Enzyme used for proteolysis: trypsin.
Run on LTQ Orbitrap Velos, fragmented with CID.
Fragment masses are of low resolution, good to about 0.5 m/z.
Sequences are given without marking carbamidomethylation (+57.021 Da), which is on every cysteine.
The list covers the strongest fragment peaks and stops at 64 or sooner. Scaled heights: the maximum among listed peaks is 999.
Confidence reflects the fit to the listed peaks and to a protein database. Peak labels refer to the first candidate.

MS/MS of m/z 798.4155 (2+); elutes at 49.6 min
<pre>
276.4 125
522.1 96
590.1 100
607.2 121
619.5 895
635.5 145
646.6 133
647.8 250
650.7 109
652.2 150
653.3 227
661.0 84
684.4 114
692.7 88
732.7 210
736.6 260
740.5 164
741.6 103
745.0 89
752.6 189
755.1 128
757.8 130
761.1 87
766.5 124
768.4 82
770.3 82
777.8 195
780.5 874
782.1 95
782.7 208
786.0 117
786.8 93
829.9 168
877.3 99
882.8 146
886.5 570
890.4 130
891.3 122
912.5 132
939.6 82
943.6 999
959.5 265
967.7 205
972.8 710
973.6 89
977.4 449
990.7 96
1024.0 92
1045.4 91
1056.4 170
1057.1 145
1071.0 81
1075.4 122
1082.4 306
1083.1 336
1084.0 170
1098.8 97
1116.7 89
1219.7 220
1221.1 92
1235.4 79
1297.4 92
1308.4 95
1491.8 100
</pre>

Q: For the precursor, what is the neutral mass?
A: 1594.816 Da, calculated as (m/z − 1.00728) × 2.

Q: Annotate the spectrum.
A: b2 (276.4) | y4 or b4-H2O (522.1) | y5 (619.5) | b5-H2O (635.5) | b5 (653.3) | y12 2+ (661.0) | y8 (886.5) | y9 (943.6) | b9-H2O (959.5) | b9 (977.4) | y11 (1219.7)

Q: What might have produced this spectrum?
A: FQTYIGPGIPFAER, very strong, 99%

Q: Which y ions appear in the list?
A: y5, y8, y9, y11 and y12.

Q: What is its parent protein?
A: Citrate synthase (BN1723_017981, A0A0G4LJT6), residues 355 to 368; number of other genes with the same peptide: 3.

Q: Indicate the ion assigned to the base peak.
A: m/z 943.6 corresponds to y9, i.e. the last 9 residues (GPGIPFAER), charge 1+.

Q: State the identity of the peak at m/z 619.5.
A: The peak at m/z 619.5 belongs to y5, i.e. the last 5 residues (PFAER), charge 1+.